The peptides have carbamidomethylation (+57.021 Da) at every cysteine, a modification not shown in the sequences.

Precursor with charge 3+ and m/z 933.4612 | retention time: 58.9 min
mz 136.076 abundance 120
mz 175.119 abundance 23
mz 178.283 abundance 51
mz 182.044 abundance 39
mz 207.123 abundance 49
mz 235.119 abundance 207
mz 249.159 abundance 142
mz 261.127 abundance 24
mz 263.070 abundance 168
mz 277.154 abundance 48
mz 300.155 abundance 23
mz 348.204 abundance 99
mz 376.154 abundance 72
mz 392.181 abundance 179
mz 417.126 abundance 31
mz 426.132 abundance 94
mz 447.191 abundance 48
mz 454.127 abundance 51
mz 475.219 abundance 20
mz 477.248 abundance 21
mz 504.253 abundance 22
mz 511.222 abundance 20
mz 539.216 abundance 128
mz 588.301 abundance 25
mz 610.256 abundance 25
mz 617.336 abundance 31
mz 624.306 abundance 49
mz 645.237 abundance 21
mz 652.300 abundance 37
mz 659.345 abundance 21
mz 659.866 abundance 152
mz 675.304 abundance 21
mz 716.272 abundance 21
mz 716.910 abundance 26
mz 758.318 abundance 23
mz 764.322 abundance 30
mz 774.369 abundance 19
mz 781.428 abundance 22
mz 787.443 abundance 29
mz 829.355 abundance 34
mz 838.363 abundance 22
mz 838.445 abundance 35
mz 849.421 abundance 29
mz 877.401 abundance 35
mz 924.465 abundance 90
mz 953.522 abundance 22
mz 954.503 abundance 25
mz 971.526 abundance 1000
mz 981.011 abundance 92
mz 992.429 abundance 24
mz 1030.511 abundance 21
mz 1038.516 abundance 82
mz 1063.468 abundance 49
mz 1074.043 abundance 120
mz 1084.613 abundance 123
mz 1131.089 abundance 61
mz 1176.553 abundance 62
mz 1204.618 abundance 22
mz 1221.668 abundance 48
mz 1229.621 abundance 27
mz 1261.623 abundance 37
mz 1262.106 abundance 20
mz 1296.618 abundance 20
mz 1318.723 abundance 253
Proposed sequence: LYDM(ox)IADLGDDELPHIPSGIINQSR
Estimated probability: 99%
Other possibilities: none found
Modifications: oxidation on M4
Elemental formula: C121H192N32O42S
Mass error: +0.9 ppm
Cleavages seen: 16 of 24
Protein match: Striatin-3 (STRN3, Q13033)
Species: Homo sapiens
Order not shown by the fragments: L1-Y2, G9-D10, D11-L13, P17-S18, G19-I20, N22-S24
Assignments: {"y1": 175.119, "y4": 504.253, "y5": 617.336, "y7": 787.443, "y9": 971.526, "y10": 1084.613, "y11": 1221.668, "y12": 1318.723, "y12^2+": 659.866, "y15^2+": 838.445, "y17^2+": 924.465, "y18^2+": 981.011, "y19^2+": 1038.516, "y20^2+": 1074.043, "y23^2+": 1261.623, "b2": 277.154, "b3": 392.181, "b4": 539.216, "b5": 652.300, "b7": 838.363, "y9-H2O": 953.522, "y9-NH3": 954.503, "y23-CH4SO^2+": 1229.621, "b4-CH4SO": 475.219, "b5-CH4SO": 588.301, "b7-CH4SO": 774.369, "a2": 249.159, "a4": 511.222, "a5": 624.306, "int PH-CO": 207.123, "int PH": 235.119, "int M(ox)I": 261.127, "int DM(ox)": 263.070, "int IAD": 300.155, "int LPH": 348.204, "int DM(ox)I": 376.154, "int GDDE": 417.126, "int YDM(ox)": 426.132, "int DM(ox)IA": 447.191, "int ELPH": 477.248, "imm Y": 136.076}

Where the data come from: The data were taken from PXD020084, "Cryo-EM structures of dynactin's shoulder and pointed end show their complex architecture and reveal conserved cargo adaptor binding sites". Sample from Homo sapiens. Recorded for this sample: run type: fraction series; material: purified dynactin complex from brain; treatment: BS3 crosslinking; dose: 1.5 mM BS3; time: 2 hours crosslinking at 4 °C; extract: peptide size exclusion crosslink enrichment; fraction: SEC fraction 9. Digest: trypsin. Data were collected on Orbitrap Fusion Lumos.